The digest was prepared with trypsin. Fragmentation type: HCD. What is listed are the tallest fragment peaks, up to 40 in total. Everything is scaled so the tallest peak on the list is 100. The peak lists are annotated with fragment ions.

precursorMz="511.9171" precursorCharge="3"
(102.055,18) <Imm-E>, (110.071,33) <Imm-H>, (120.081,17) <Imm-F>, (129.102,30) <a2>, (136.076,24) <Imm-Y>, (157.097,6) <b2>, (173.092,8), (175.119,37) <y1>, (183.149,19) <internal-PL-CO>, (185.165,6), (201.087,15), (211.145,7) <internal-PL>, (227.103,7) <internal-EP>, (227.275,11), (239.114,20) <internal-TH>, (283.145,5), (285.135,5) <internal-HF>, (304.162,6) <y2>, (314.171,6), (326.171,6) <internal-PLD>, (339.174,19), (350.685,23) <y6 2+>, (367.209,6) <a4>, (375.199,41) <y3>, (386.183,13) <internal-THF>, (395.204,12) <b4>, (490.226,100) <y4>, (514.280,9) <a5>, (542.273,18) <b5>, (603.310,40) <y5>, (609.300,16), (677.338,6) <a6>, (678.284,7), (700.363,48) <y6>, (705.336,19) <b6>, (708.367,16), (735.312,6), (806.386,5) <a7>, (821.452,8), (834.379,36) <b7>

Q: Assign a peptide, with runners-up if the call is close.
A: GVTHFYEPLDAER (firm, 99%)
Probably mixed in: AEIVASFER, charge 2, m/z 511.27; its peaks: 201.087 is b2 | 314.171 is b3 | 609.300 is y5 | 708.367 is y6 | 821.452 is y7